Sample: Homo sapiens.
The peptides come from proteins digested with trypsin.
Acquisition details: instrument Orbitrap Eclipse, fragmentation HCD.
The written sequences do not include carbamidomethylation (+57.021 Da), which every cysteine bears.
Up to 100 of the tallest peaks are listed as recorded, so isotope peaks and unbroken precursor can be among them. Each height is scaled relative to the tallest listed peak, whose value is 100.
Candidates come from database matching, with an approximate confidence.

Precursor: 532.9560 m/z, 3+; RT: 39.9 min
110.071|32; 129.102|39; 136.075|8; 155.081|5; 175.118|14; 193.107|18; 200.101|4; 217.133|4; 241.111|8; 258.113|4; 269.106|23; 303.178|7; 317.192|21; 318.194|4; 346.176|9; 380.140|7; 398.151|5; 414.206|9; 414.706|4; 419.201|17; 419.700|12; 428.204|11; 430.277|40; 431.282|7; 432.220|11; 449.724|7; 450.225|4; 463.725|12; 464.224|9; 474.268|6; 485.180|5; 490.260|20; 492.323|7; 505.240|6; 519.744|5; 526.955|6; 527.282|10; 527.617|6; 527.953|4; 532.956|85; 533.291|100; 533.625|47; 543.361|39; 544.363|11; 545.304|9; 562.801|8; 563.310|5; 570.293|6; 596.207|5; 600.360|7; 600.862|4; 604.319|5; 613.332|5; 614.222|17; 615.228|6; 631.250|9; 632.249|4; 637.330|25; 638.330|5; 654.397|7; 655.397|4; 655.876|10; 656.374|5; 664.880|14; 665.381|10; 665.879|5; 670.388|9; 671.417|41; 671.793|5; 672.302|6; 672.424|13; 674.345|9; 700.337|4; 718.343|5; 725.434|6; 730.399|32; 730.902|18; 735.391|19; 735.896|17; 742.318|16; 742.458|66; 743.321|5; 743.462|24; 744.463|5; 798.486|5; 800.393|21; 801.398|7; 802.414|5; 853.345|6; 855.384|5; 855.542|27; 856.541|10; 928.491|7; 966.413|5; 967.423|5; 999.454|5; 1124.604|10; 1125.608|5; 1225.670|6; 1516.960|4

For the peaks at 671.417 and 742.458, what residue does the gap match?
The difference is 71.041, which corresponds to alanine (A), residue mass 71.037.

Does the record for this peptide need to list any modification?
No, there is none to report.

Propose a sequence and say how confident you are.
HMESEKLAQILAAR
Estimated probability: 99%

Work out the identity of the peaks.
175.118 -> y1 +R | 317.192 -> y3 +AA | 430.277 -> y4 +L | 543.361 -> y5 +I | 671.417 -> y6 +Q | 742.458 -> y7 +A | 855.542 -> y8 +L | 492.323 -> y9^2+ +K | 600.360 -> y11^2+ +SE | 664.880 -> y12^2+ +E | 730.399 -> y13^2+ +M | 269.106 -> b2 +HM | 398.151 -> b3 +E | 485.180 -> b4 +S | 614.222 -> b5 +E | 742.318 -> b6 +K | 428.204 -> b7^2+ +L | 463.725 -> b8^2+ +A | 654.397 -> y6-NH3 | 725.434 -> y7-NH3 | 655.876 -> y12-H2O^2+ | 380.140 -> b3-H2O | 596.207 -> b5-H2O | 419.201 -> b7-H2O^2+ | 241.111 -> a2 | 526.955 -> parent-H2O^3+ | 527.282 -> parent-NH3^3+ | 532.956 -> parent^3+ | 200.101 -> internal AQ | 110.071 -> imm. H | 318.194 -> y3 isotope | 419.700 -> b7-H2O^2+ isotope | 431.282 -> y4 isotope | 464.224 -> b8^2+ isotope | 527.617 -> parent-NH3^3+ isotope | 527.953 -> parent-NH3^3+ 2nd isotope | 533.291 -> parent^3+ isotope | 533.625 -> parent^3+ 2nd isotope | 544.363 -> y5 isotope | 600.862 -> y11^2+ isotope | 615.228 -> b5 isotope | 655.397 -> y6-NH3 isotope | 656.374 -> y12-H2O^2+ isotope | 665.381 -> y12^2+ isotope | 665.879 -> y12^2+ 2nd isotope | 672.424 -> y6 isotope | 730.902 -> y13^2+ isotope | 743.321 -> b6 isotope | 743.462 -> y7 isotope | 744.463 -> y7 2nd isotope | 856.541 -> y8 isotope